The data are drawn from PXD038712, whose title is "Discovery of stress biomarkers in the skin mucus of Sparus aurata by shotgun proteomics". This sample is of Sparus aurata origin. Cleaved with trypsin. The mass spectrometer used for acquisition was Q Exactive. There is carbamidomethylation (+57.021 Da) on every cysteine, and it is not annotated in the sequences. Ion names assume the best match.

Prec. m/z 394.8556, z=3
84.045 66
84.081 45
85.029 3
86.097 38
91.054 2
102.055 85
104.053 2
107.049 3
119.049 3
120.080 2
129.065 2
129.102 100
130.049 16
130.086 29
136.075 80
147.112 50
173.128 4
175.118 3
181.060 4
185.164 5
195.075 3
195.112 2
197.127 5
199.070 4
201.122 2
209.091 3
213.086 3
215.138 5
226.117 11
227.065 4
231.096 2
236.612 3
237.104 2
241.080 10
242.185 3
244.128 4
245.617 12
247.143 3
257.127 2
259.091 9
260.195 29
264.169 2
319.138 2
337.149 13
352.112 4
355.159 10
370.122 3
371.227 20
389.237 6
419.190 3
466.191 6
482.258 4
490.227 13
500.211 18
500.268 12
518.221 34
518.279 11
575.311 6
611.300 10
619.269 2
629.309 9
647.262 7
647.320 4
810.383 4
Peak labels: 147.112 y1, 260.195 y2, 389.237 y3, 518.279 y4, 647.320 y5, 810.383 y6, 129.102 y1-18, 130.086 y1-17, 242.185 y2-18, 371.227 y3-18, 500.268 y4-18, 629.309 y5-18, 227.065 b2-18, 355.159 b3-18, 518.221 b4-18, 647.262 b5-18, 102.055 a1, 231.096 int EE-28, 241.080 int EE-18, 244.128 int DK, 259.091 int EE, 84.045 E-18 immonium, 84.081 K-17 immonium, 86.097 L/I immonium, 136.075 Y immonium
Likeliest peptide: EDKYEEEIK (almost certain, 99%)
Modified residues: none | Chemical formula: C51H79N11O21 | Mass error: -0.2 ppm | Explained intensity: 78% | Bonds covered: 6 of 8 | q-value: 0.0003 | Neutral mass: 1181.545 Da | Residues whose order the peaks leave open: E1-K3